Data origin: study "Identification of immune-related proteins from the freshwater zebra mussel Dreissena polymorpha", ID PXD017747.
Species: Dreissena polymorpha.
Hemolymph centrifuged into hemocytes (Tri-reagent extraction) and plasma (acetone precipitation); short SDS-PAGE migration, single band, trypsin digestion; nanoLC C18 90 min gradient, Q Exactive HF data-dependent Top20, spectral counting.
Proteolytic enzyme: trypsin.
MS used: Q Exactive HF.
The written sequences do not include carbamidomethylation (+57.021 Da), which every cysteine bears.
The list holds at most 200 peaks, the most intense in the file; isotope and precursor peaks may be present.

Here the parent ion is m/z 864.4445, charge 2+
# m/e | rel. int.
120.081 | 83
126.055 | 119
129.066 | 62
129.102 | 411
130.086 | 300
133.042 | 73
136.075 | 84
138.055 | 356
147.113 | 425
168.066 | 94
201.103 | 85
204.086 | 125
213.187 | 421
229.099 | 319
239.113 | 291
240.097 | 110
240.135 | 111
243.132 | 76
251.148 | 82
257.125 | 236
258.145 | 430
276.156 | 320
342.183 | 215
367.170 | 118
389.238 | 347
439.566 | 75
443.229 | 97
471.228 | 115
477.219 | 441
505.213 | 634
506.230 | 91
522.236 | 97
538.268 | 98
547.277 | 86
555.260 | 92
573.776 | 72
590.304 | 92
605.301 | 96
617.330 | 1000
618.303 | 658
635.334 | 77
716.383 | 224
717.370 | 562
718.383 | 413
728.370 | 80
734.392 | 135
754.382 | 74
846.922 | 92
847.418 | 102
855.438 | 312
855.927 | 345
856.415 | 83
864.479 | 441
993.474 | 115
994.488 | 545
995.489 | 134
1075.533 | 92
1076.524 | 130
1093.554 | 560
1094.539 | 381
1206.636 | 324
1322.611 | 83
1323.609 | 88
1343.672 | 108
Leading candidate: QQQHLVFETPMLEK
Confidence: 0.99
Mass error: +1.9 ppm
Explained intensity: 77%
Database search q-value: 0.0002
Protein match: VWFD domain-containing protein (DPMN_105036, A0A9D4H8U5)
Position in protein: 222-235
Protein's organism: Dreissena polymorpha
Neutral mass: 1726.874 Da
Interpreted peaks:
120.081	imm F
129.102	y1-H2O
130.086	y1-NH3
147.113	y1
201.103	internal PM-CO
229.099	internal PM
239.113	b2-H2O
240.097	b2-NH3
243.132	internal LE
251.148	internal HL
257.125	b2
258.145	y2-H2O
276.156	y2
342.183	internal PML
367.170	b3-H2O
389.238	y3
443.229	internal TPML
471.228	internal PMLE
505.213	b4-NH3
522.236	b4
538.268	y9-H2O++
547.277	y9++
617.330	y5
618.303	b5-NH3
635.334	b5
716.383	b6-H2O
717.370	b6-NH3
718.383	y6
734.392	b6
855.438	p-H2O++
855.927	p-NH3++
993.474	b8-NH3
994.488	y8
995.489	y8 isotope
1075.533	y9-H2O
1076.524	y9-NH3
1093.554	y9
1094.539	b9-NH3
1206.636	y10
1322.611	b11-NH3
1323.609	b11-NH3 isotope
1343.672	y11